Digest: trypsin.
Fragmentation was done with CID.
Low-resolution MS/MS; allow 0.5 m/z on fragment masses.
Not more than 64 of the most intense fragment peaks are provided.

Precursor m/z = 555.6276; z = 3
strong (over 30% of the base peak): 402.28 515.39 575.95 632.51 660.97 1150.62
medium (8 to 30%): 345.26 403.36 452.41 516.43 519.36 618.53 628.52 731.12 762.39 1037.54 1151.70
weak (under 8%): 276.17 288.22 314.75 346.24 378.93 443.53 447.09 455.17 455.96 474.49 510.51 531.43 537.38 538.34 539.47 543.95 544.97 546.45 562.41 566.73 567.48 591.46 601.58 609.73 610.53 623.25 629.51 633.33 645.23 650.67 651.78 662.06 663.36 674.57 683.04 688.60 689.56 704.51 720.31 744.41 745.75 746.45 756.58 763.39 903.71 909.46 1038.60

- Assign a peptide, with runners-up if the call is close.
  * GM(ox)LEDTVFQLIGGLR: 99%

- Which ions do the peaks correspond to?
  y4 at 402.28; b11^2 at 632.51; b10^2 at 575.95; y5 at 515.39; b12^2 at 660.97; b10 at 1150.62; y8^2 at 452.41; b7 at 762.39; y3 at 345.26; y6 at 628.52; b9 at 1037.54; y4+i at 403.36; b10+i at 1151.70; y13^2 at 731.12; y5+i at 516.43; b9^2 at 519.36; y7 at 756.58; b13^2 at 689.56; b7-H2O at 744.41; b9+i at 1038.60; y7^2 at 378.93; y6+i at 629.51; b7+i at 763.39; b6 at 663.36; y8 at 903.71; b8 at 909.46; y6^2 at 314.75; y12^2 at 674.57; y2 at 288.22

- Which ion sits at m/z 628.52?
  mz=628.52; ion=y6; description=the last 6 residues (LIGGLR), charge 1+

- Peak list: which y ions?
  y2, y3, y4, y5, y6, y7, y8, y12 and y13.